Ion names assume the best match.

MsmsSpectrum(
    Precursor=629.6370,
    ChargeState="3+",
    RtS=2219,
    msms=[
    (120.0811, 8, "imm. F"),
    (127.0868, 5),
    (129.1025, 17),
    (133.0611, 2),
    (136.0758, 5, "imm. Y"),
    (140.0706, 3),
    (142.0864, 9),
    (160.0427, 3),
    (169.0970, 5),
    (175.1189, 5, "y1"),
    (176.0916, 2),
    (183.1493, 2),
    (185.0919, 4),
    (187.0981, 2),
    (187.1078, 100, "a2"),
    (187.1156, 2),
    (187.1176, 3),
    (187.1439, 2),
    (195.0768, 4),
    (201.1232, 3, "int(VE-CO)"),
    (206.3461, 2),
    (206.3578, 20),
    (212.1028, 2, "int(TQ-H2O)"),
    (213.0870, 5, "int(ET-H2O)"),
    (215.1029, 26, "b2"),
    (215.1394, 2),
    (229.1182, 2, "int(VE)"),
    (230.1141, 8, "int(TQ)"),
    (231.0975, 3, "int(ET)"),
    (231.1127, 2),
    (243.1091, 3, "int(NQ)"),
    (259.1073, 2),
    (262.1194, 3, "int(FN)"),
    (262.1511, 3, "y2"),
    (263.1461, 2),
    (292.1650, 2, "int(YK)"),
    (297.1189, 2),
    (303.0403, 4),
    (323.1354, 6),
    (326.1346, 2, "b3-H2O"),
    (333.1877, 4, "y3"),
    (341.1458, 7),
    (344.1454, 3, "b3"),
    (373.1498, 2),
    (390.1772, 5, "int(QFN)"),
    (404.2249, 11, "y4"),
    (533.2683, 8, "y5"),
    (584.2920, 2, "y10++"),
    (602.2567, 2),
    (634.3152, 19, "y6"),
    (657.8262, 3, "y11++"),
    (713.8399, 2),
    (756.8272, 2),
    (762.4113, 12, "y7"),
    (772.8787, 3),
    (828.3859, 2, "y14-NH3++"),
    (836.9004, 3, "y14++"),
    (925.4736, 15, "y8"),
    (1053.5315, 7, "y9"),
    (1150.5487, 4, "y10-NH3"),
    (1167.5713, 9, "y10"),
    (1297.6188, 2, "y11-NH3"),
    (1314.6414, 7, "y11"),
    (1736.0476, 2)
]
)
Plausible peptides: {"DVETQFNQYKTEAASR": "99%"}
Mass error: +4.5 ppm; Intensity explained: 70%; Bond coverage: 13 of 15; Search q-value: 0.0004; Measured neutral mass: 1885.889 Da; Termini: one end was not made by the enzyme; Order not shown by the fragments: D1-V2, T4-Q5

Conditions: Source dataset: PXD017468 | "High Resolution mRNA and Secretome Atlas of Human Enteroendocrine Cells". The biological source of the sample is Homo sapiens. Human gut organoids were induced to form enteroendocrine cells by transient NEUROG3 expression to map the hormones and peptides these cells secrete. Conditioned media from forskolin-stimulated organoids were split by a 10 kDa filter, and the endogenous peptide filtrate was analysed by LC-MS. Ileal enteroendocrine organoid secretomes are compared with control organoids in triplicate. Experimental condition: material: organoid conditioned medium; treatment: forskolin; dose: 10 µM; time: 24 h secretion after 5 days differentiation; extract: 10 kDa filtrate, endogenous peptides. Enzymatic digestion was performed using trypsin. Measured on Q Exactive HF (HCD).